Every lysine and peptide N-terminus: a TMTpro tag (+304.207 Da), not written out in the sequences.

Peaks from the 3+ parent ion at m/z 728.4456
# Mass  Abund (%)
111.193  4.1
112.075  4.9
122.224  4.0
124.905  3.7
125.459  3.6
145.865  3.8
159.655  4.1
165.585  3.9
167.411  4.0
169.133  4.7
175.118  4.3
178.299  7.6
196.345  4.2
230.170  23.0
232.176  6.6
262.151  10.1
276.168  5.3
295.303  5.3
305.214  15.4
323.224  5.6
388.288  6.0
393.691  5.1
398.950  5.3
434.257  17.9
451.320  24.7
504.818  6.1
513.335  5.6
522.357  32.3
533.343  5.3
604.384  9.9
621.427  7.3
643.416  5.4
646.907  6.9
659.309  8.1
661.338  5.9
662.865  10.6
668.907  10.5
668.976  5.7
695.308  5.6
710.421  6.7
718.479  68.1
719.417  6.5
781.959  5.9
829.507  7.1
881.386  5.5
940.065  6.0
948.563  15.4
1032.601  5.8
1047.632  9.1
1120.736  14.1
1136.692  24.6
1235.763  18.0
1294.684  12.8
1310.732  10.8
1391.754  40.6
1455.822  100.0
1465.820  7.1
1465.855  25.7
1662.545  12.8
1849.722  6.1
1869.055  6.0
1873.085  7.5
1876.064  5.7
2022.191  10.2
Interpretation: E(+14.02)KQQVTEPVAK
Assignment confidence: low
Next best: none close
Observed mass: 2182.315 Da
Peaks accounted for:
cleaved tag 305.214
y1+ 451.320
b3++ 504.818
y2+ 522.357
y3+ 621.427
b6++ 668.907
y4+ 718.479
b8++ 781.959
y5-H2O+ 829.507
y6+ 948.563
y7+ 1047.632
b4+ 1136.692
b5+ 1235.763
b7+ 1465.855

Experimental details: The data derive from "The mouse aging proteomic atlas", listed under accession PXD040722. The sample was sourced from Mus musculus. Sample details: strain: C57BL/6J; genotype: wild type; mixed in run: ages 6, 15, 24 and 30 months. Protein digestion was performed with trypsin. The experiment used Orbitrap Fusion Lumos as its mass spectrometer.